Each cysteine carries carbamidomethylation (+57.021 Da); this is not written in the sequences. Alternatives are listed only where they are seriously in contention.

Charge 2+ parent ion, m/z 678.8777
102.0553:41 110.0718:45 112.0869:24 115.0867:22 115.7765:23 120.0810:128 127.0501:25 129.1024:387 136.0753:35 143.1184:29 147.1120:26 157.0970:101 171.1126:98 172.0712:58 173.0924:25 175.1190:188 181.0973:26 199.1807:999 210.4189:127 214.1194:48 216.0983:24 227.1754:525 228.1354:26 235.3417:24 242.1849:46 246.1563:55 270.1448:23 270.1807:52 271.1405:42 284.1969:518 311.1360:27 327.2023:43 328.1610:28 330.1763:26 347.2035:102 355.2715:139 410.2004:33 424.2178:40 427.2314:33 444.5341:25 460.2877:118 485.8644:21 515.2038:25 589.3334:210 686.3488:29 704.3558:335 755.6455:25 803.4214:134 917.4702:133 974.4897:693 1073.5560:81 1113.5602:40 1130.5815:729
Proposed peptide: ILGVGNVDEITAR
Certainty: very strong, 99%
Formula: C58H101N17O20
Calculated mass: 1355.7409 Da
Precursor error: -0.0 ppm
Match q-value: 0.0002
From protein: Adenylate kinase (adk, Q0KE20)
Residues: 203-215
Species: Cupriavidus necator
Observed mass: 1355.741 Da
Stretches of unproven order: none
Ion assignments:
* 102.06 = immonium E
* 112.09 = immonium R-NH3
* 129.10 = internal-GV-CO
* 143.12 = internal-LG-CO
* 157.10 = internal-GV
* 171.11 = internal-LG
* 172.07 = internal-GN
* 173.09 = internal-TA
* 175.12 = y1
* 199.18 = a2
* 214.12 = internal-NV
* 227.18 = b2
* 246.16 = y2
* 270.18 = internal-LGV
* 271.14 = internal-VGN
* 284.20 = b3
* 327.20 = internal-LGVG
* 328.16 = internal-GVGN
* 330.18 = y3-NH3
* 347.20 = y3
* 460.29 = y4
* 589.33 = y5
* 686.35 = y6-H2O
* 704.36 = y6
* 803.42 = y7
* 917.47 = y8
* 974.49 = y9
* 1073.56 = y10
* 1113.56 = y11-NH3
* 1130.58 = y11

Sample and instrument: Biological source: Cupriavidus necator H16. Sample conditions: strain: Re2058/pCB113 (derived from H16); material: promoter pull-down eluate from crude protein extract; medium: mineral salts medium with canola oil and urea; treatment: promoter DNA pull-down. Digested with trypsin. Mass spectrometer used: Q Exactive HF. The software merged each recognised isotope cluster into one peak at charge 1.